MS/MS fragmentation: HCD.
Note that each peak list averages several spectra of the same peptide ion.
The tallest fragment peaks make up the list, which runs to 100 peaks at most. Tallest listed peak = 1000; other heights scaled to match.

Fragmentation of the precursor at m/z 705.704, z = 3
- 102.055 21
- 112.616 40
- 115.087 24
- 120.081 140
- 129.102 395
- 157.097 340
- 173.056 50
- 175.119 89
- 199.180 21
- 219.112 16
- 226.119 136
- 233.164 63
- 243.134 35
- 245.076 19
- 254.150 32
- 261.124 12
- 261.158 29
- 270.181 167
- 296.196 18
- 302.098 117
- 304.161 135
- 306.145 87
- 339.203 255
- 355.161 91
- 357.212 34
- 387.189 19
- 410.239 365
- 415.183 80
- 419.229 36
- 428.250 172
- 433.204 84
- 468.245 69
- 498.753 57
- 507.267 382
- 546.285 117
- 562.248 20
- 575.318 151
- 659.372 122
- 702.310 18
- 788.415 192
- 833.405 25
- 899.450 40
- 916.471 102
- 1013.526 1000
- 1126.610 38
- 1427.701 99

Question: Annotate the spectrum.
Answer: 175.119 -> y1 | 304.161 -> y2 | 433.204 -> y3 | 546.285 -> y4 | 659.372 -> y5 | 788.415 -> y6 | 916.471 -> y7 | 1013.526 -> y8 | 507.267 -> y8^2+ | 1126.610 -> y9 | 1427.701 -> y12 | 157.097 -> b1 | 270.181 -> b2 | 357.212 -> b3 | 428.250 -> b4 | 575.318 -> b5 | 899.450 -> y7-NH3 | 498.753 -> y8-NH3^2+ | 339.203 -> b3-H2O | 410.239 -> b4-H2O | 129.102 -> a1 | 173.056 -> internal GD | 219.112 -> internal AF | 226.119 -> internal PQ | 233.164 -> internal FI-CO | 243.134 -> internal EI | 245.076 -> internal DE | 261.158 -> internal FI | 302.098 -> internal GDE | 306.145 -> internal SAF | 355.161 -> internal PQE | 415.183 -> internal IGDE | 419.229 -> internal LSAF | 468.245 -> internal EIPQ | 102.055 -> immonium E | 120.081 -> immonium F

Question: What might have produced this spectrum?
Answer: (+43.01)-ILSAFIGDEIPQEILEER
Match probability: 0.99

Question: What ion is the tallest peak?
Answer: m/z 1013.526 is y8: the last 8 residues (PQEILEER), charge 1+.

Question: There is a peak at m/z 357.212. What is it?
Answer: m/z: 357.212 | Ion: b3 | Description: the first 3 residues (ILS), charge 1+

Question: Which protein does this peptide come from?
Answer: Threonine synthase (thrC, P00934), residues 58 to 75.

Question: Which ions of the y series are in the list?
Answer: y1, y2, y3, y4, y5, y6, y7, y8, y9 and y12.